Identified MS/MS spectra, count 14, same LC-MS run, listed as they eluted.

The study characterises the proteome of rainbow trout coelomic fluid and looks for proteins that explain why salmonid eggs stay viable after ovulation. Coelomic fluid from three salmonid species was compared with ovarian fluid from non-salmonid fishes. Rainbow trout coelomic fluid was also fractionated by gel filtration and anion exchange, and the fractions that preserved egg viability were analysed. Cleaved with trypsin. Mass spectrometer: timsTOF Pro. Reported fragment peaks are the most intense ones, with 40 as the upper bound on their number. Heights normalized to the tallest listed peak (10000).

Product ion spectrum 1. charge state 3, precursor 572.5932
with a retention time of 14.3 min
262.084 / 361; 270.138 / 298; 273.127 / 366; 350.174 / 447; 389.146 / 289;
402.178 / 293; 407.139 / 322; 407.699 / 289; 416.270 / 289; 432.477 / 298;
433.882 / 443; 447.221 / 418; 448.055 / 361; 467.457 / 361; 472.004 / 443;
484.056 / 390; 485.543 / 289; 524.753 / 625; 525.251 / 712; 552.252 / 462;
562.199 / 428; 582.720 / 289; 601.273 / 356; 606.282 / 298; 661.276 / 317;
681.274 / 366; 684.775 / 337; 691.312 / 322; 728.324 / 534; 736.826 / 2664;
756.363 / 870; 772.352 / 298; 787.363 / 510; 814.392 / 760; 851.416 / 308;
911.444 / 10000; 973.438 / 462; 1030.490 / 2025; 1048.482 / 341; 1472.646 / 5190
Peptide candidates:
* GSVC(cam)TYHPGSVHC(cam)VR 0.90
Order not fixed by the main ion series: G1-V3, C4-T5, G9-R15
Assigned peaks: 911.444 y8 | 1472.646 y12 | 736.826 y12++ | 1030.490 y9-H2O | 814.392 y7 | 525.251 y9++ isotope | 524.753 y9++ | 447.221 y8-H2O++ | 262.084 C(cam)T internal | 606.282 y10++ | 407.699 y7++

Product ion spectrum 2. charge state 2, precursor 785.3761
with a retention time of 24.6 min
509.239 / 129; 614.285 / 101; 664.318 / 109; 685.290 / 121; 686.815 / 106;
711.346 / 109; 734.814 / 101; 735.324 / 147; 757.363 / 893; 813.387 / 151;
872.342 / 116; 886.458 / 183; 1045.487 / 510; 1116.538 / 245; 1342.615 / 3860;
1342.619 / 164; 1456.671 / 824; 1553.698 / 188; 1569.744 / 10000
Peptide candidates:
* INPEAC(cam)KPLC(cam)PDR 0.99
From protein: Alpha-2-HS-glycoprotein-like (LOC116058870, A0A8D0AE30)
Order not fixed by the main ion series: P3-E4, P8-R13
Assigned peaks: 1569.744 p | 757.363 y6 | 1456.671 y12 | 1045.487 y8 | 1116.538 y9 | 1342.619 y11 | 813.387 b7 | 685.290 b6 | 614.285 y10-H2O++

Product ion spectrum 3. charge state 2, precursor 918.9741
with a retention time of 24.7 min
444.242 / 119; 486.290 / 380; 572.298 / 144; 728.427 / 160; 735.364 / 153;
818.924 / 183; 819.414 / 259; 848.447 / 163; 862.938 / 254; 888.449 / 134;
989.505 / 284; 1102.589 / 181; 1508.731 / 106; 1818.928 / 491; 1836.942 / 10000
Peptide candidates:
* ISKDQYLTC(cam)GGKPLEK 0.99
From protein: Zona pellucida glycoprotein d (zpd, A0A8C9Y5N5)
Order not fixed by the main ion series: I1-S2, G10-K12, P13-K16
Assigned peaks: 1836.942 p | 486.290 y4 | 989.505 y9 | 818.924 y14++ | 1102.589 y10 | 848.447 b7 | 728.427 y7 | 735.364 b6 | 572.298 b5 | 888.449 y8 | 444.242 b4 | 1508.731 y13

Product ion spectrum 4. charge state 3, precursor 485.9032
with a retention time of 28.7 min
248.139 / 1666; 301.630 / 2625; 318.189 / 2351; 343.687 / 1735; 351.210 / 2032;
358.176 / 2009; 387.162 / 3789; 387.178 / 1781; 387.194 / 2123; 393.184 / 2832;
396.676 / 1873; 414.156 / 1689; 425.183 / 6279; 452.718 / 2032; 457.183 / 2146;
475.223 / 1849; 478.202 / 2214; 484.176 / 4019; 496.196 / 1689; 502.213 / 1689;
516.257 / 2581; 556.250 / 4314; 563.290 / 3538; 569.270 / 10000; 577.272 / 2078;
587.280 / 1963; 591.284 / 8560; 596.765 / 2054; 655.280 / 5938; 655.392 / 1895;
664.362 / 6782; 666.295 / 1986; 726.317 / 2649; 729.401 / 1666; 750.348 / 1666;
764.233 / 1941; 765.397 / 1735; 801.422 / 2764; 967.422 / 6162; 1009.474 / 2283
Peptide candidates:
* HM(ox)EAGLHGFVDVK 0.90
Order not fixed by the main ion series: H1-L6, F9-K13
Assigned peaks: 591.284 b6-CH4SO | 664.362 y6 | 425.183 b8++ | 655.280 b6 | 801.422 y7 | 478.202 b5-CH4SO | 596.765 b11-H2O++ | 396.676 b7++

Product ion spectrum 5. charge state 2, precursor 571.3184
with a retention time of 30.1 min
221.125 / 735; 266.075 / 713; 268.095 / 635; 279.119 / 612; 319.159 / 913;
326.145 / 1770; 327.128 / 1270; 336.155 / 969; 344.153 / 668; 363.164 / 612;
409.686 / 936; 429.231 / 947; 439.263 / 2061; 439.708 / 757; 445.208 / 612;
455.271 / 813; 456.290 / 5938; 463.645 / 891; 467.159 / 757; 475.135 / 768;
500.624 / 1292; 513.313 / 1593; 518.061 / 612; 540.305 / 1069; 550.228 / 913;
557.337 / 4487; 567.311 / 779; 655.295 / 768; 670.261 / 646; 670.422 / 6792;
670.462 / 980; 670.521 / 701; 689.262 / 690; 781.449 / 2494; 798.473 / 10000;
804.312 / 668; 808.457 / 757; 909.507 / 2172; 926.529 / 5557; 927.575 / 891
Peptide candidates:
* NTQQLTPAIR 0.99
Order not fixed by the main ion series: N1-T2, P7-R10
Assigned peaks: 798.473 y7 | 670.422 y6 | 456.290 y4 | 926.529 y8 | 557.337 y5 | 781.449 y7-NH3 | 909.507 y8-NH3 | 439.263 y4-NH3 | 326.145 b3-H2O | 327.128 b3-NH3 | 540.305 y5-NH3 | 344.153 b3

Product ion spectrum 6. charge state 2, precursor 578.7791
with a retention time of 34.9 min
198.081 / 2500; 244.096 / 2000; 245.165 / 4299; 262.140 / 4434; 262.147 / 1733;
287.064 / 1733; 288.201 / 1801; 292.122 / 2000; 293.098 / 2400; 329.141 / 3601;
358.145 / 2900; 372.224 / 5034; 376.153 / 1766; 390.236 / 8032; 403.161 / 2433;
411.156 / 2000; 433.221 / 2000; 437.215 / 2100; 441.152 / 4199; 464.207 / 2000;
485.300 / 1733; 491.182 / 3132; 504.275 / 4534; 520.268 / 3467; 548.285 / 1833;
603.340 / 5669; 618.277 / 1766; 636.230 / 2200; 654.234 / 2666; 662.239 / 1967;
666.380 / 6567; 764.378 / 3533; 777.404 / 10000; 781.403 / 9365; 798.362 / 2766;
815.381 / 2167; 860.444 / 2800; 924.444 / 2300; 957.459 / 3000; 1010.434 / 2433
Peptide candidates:
* (pyro)-QTYDYLKDK 0.99
From protein: Fibrinogen alpha chain (fga, A0A8C9XMM1)
Order not fixed by the main ion series: Q1-Y3
Assigned peaks: 781.403 y6 | 390.236 y3 | 666.380 y5 | 372.224 y3-H2O | 262.140 y2 | 764.378 y6-NH3 | 491.182 b4 | 358.145 b3-H2O | 654.234 b5 | 1010.434 b8 | 636.230 b5-H2O | 376.153 b3 | 485.300 y4-H2O

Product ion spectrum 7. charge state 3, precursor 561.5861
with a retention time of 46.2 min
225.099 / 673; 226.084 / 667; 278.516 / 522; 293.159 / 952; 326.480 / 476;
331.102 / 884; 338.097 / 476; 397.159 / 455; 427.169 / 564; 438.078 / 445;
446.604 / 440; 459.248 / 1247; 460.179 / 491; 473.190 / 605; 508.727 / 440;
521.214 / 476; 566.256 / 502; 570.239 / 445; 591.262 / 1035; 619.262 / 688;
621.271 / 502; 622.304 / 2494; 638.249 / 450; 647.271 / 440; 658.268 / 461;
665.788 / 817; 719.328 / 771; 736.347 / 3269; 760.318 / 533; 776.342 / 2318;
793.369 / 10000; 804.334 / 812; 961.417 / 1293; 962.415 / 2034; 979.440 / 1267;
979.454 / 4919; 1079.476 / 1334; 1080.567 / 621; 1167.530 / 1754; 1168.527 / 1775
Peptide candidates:
* NQIC(cam)STWGNYHFR 0.99
Order not fixed by the main ion series: N1-C4, S5-T6, H11-R13
Assigned peaks: 793.369 y6 | 979.454 y7 | 736.347 y5 | 622.304 y4 | 776.342 y6-NH3 | 962.415 y7-NH3 | 1168.527 y9 isotope | 1167.530 y9 | 459.248 y3 | 719.328 y5-NH3 | 225.099 b2-H2O | 226.084 b2-NH3 | 521.214 WGNY internal

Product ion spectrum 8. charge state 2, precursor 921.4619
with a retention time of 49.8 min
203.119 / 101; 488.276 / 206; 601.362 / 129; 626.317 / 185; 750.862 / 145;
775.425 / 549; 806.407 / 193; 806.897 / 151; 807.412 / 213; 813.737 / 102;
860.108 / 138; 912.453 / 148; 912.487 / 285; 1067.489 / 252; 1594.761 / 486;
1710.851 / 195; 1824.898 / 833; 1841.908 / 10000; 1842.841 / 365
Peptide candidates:
* MVLNDGNSVHSSIEALR 0.90
From protein: Uncharacterized LOC116054692 (LOC116054692, A0A8C9Y2M6)
Order not fixed by the main ion series: L3-V9, E14-R17
Assigned peaks: 1841.908 p | 775.425 y7 | 1594.761 y15-NH3 | 912.487 y8 | 1067.489 b10 | 488.276 y4 | 1710.851 y16 | 806.407 y15++ | 626.317 y12-H2O++ | 912.453 p-H2O++ | 601.362 y5 | 203.119 a2

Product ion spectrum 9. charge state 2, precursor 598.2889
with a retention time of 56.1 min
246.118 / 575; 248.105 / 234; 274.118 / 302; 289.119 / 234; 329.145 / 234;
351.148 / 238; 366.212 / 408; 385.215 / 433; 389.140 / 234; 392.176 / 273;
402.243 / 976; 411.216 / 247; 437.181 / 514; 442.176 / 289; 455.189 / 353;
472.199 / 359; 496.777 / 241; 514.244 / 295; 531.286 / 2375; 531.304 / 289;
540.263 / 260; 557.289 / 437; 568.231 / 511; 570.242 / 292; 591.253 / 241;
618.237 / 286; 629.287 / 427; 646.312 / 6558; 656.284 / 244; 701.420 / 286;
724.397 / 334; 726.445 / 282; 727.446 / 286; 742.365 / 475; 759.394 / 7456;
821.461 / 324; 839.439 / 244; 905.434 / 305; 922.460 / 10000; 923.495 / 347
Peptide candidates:
* SWYLDENIR 0.99
Order not fixed by the main ion series: S1-W2, N7-R9
Assigned peaks: 922.460 y7 | 759.394 y6 | 646.312 y5 | 531.286 y4 | 402.243 y3 | 437.181 b3 | 742.365 y6-NH3 | 385.215 y3-NH3 | 629.287 y5-NH3 | 472.199 LDEN internal | 905.434 y7-NH3 | 274.118 b2

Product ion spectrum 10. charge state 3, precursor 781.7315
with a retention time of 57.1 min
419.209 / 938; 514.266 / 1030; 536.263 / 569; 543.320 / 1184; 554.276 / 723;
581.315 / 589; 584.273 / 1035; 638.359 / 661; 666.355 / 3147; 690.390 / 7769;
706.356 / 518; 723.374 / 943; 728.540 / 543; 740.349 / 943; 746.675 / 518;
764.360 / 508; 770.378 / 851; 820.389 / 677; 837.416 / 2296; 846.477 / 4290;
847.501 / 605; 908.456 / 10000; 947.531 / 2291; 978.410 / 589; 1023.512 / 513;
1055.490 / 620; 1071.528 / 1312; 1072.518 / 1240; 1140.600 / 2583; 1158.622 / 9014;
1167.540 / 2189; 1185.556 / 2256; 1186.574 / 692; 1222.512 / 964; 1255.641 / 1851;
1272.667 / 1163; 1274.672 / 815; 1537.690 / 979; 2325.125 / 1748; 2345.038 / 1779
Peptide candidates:
* HVTTNIGNAYNPNTGVFTAPVR 0.90
From protein: C1q domain-containing protein (LOC116067611, A0A8D0AD66)
Order not fixed by the main ion series: H1-I6, P12-N13, G15-V16, T18-R22
Assigned peaks: 908.456 b9 | 1158.622 y11 | 690.390 y6 | 846.477 y8 | 666.355 b6 | 1140.600 y11-H2O | 837.416 b8 | 947.531 y9 | 1185.556 b11 | 1167.540 b11-H2O | 1255.641 y12-NH3 | 1071.528 b10 | 543.320 y5 | 1272.667 y12 | 584.273 b11-H2O++ | 1537.690 b15-NH3 | 723.374 b7 | 740.349 b14-H2O++ | 419.209 b8++ | 820.389 b8-NH3 | 638.359 a6 | 536.263 b10++ | 706.356 b7-NH3

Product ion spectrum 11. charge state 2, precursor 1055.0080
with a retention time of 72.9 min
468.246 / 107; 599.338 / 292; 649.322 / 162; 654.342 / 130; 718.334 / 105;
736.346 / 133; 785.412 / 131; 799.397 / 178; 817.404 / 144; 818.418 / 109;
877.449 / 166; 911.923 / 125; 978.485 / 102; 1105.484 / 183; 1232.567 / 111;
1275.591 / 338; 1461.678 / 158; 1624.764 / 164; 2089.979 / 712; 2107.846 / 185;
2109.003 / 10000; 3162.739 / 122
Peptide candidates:
* KEELVFMTWC(cam)PDNAQIK 0.90
From protein: Destrin-like (cfl1l, A0A8C9YPG2)
Order not fixed by the main ion series: K1-V5, F6-M7, W9-C10, P11-K17
Assigned peaks: 2109.003 p | 599.338 b5 | 877.449 b7 | 785.412 y7 | 1232.567 y10 | 978.485 b8
Another precursor seems to contribute: ADVTVYSVGIENANMEELR (2+, m/z 1055.50): 736.346 b7 | 1105.484 y9 | 1275.591 y11 | 1624.764 y14

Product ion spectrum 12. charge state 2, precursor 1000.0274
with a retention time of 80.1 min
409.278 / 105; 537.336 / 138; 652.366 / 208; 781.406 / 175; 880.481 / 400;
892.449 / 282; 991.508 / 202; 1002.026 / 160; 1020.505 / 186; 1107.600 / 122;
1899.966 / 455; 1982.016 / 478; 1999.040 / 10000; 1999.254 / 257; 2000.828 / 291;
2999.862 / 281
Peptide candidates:
* VPLVQDEVVQNFEVEVR 0.99
From protein: Alpha-2-macroglobulin-like (LOC116038988, A0A8C9XM70)
Order not fixed by the main ion series: P2-V4, N11-R17
Assigned peaks: 1999.040 p | 1899.966 y16 | 880.481 b8 | 892.449 y7 | 652.366 b6 | 991.508 p-NH3++ | 1020.505 y8 | 781.406 b7 | 537.336 b5 | 1107.600 b10 | 409.278 b4

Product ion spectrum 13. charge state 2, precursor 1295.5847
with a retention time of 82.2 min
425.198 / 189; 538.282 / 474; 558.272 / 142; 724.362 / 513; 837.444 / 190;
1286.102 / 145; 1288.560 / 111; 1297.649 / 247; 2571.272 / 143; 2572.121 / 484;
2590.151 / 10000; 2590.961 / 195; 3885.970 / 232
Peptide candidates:
* ITLDDGYQENC(cam)SEEVLWLDYK 0.90
From protein: Pyruvate kinase (pkma, A0A8D0CUU3)
Order not fixed by the main ion series: I1-D5, G6-V15, D19-K21
Assigned peaks: 2590.151 p | 724.362 y5 | 538.282 y4 | 837.444 y6 | 425.198 y3 | 558.272 b5

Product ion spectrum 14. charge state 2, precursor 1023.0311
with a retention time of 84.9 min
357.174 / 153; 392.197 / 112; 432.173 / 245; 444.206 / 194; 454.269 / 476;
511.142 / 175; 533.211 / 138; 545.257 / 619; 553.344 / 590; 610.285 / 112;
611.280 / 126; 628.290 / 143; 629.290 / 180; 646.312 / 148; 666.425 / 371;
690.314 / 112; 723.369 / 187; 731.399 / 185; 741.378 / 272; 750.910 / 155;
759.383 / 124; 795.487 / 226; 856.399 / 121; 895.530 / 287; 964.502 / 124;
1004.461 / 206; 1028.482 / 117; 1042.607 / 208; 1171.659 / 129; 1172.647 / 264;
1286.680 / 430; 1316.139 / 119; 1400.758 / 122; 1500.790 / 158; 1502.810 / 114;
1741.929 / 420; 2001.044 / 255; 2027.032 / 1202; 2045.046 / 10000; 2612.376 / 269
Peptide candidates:
* TSDQLTLDEFTQIVHGLK 0.99
From protein: Lymphocyte cytosolic protein 1 (L-plastin) (lcp1, A0A8D0D664)
Order not fixed by the main ion series: T1-D3, T11-Q12, H15-K18
Assigned peaks: 2045.046 p | 545.257 b5 | 553.344 y5 | 454.269 y4 | 1286.680 y11 | 1741.929 y15 | 666.425 y6 | 895.530 y8 | 741.378 b7-H2O | 432.173 b4 | 1042.607 y9 | 444.206 SDQL internal | 629.290 b6-NH3 | 1500.790 y13 | 750.910 y13++ | 357.174 DQL internal | 646.312 b6 | 628.290 b6-H2O | 1171.659 y10 | 759.383 b7 | 856.399 b8-H2O